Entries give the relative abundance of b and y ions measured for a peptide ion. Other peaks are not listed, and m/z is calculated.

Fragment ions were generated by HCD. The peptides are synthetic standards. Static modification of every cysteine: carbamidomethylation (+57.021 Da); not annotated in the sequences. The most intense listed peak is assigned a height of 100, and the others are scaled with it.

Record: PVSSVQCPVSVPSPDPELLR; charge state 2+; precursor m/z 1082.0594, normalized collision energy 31
175.119; 7 = y1 | 197.128; 12 = b2 | 284.160; 15 = b3 | 288.203; 3 = y2 | 371.193; 16 = b4 | 401.287; 5 = y3
470.261; 10 = b5 | 598.320; 15 = b6 | 627.382; 100 = y5 | 703.388; 1 = y13^2 | 758.350; 16 = b7 | 839.462; 8 = y7
855.403; 2 = b8 | 954.471; 7 = b9 | 1023.547; 86 = y9 | 1041.503; 4 = b10 | 1122.615; 14 = y10 | 1140.572; 4 = b11
1209.647; 17 = y11 | 1308.716; 4 = y12 | 1405.769; 45 = y13 | 1565.799; 16 = y14 | 1693.858; 7 = y15 | 1792.926; 1 = y16
1879.958; 1 = y17

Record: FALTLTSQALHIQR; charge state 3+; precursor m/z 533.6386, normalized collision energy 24
175.119; 3 = y1 | 219.113; 48 = b2 | 303.178; 3 = y2 | 332.197; 11 = b3 | 416.262; 4 = y3 | 433.245; 6 = b4
476.770; 15 = y8^2 | 527.294; 43 = y9^2 | 553.320; 5 = y4 | 583.836; 39 = y10^2 | 634.359; 80 = y11^2 | 666.405; 3 = y5
690.902; 100 = y12^2 | 726.420; 25 = y13^2 | 737.442; 5 = y6 | 865.500; 3 = y7 | 952.532; 3 = y8 | 1053.580; 6 = y9

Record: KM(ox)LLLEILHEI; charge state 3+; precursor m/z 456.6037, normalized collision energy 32
132.102; 8 = y1 | 195.114; 3 = b3^2 | 276.138; 7 = b2 | 308.199; 6 = b5^2 | 312.689; 8 = y5^2 | 389.222; 30 = b3
398.203; 67 = y3 | 502.306; 100 = b4 | 511.287; 43 = y4 | 615.390; 33 = b5 | 624.372; 29 = y5 | 744.432; 18 = b6
753.414; 21 = y6 | 866.498; 3 = y7

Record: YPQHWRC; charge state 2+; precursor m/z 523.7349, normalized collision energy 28
179.048; 6 = y1 | 261.123; 6 = b2 | 329.648; 8 = y4^2 | 335.150; 7 = y2 | 389.182; 6 = b3 | 393.677; 7 = y5^2
434.714; 4 = b6^2 | 442.203; 100 = y6^2 | 521.229; 26 = y3 | 526.241; 4 = b4 | 658.288; 49 = y4 | 786.346; 33 = y5
883.399; 13 = y6

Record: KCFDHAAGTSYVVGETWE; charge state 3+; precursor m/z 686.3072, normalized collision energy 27
148.060; 100 = y1 | 334.140; 50 = y2 | 415.684; 5 = b7^2 | 435.187; 13 = y3 | 444.195; 6 = b8^2 | 538.235; 11 = b10^2
619.767; 42 = b11^2 | 669.301; 96 = b12^2 | 718.835; 40 = b13^2 | 720.320; 10 = y6 | 747.346; 28 = b14^2 | 811.867; 23 = b15^2
862.391; 39 = b16^2

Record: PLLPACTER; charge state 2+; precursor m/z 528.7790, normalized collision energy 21
175.119; 2 = y1 | 211.144; 44 = b2 | 324.228; 52 = b3 | 367.169; 5 = y6^2 | 421.281; 1 = b4 | 423.711; 19 = y7^2
492.318; 1 = b5 | 565.240; 1 = y4 | 636.277; 1 = y5 | 652.349; 1 = b6 | 733.330; 100 = y6 | 846.414; 27 = y7
882.439; 1 = b8 | 959.498; 4 = y8

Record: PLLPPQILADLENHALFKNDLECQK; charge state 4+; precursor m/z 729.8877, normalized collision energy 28
147.113; 3 = y1 | 211.144; 54 = b2 | 324.228; 28 = b3 | 421.281; 4 = b4 | 435.202; 2 = y3 | 518.334; 1 = b5
539.600; 1 = y13^3 | 564.245; 3 = y4 | 620.309; 5 = y15^3 | 646.392; 16 = b6 | 647.827; 2 = y10^2 | 677.329; 6 = y5
682.330; 3 = y17^3 | 683.345; 3 = y11^2 | 720.025; 5 = y18^3 | 747.407; 2 = b20^3 | 751.875; 2 = y12^2 | 759.476; 12 = b7
808.896; 4 = y13^2 | 832.757; 12 = y21^3 | 865.107; 100 = y22^3 | 868.491; 3 = b16^2 | 873.417; 7 = y14^2 | 902.802; 12 = y23^3
906.399; 4 = y7 | 987.473; 12 = y16^2 | 1022.991; 17 = y17^2 | 1079.533; 10 = y18^2 | 1248.631; 5 = y21^2